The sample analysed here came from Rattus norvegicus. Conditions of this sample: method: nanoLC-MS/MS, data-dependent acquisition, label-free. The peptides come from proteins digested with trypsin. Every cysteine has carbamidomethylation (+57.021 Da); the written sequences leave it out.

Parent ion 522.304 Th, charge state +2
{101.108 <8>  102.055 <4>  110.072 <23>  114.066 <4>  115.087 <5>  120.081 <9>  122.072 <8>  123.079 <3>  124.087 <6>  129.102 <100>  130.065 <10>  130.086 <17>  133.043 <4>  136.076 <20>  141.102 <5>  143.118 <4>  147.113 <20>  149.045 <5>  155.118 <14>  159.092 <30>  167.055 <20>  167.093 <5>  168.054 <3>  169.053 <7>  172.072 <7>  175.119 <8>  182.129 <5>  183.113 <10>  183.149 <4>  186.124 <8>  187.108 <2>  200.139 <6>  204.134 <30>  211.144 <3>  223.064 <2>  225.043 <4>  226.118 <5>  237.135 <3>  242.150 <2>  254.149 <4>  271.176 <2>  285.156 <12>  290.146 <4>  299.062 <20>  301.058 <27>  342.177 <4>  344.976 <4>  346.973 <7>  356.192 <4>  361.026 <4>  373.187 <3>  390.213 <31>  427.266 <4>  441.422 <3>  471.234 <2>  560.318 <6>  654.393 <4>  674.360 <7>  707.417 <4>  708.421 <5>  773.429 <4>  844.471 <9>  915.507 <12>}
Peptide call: KAAVNGLWGK
Confidence: almost certain, 99%
PTMs: none
Formula: C48H78N14O12
Theoretical neutral mass: 1042.5924 Da
Matched intensity: 56%
Bonds covered: 8 of 9
Residues whose order the peaks leave open: G6-L7
Peak labels: 101.108 -> a1+; 129.102 -> y1-H2O+; 130.086 -> y1-NH3+; 147.113 -> y1+; 159.092 -> immonium W; 182.129 -> b2-H2O+; 183.113 -> b2-NH3+; 186.124 -> y2-H2O+; 187.108 -> y2-NH3+; 200.139 -> b2+; 204.134 -> y2+; 242.150 -> internal AAV; 254.149 -> b3-NH3+; 271.176 -> b3+; 285.156 -> internal AVN; 342.177 -> internal AVNG; 356.192 -> internal AAVN; 373.187 -> y3-NH3+; 390.213 -> y3+; 471.234 -> internal NGLW; 560.318 -> y5+; 654.393 -> b7+; 674.360 -> y6+; 773.429 -> y7+; 844.471 -> y8+; 915.507 -> y9+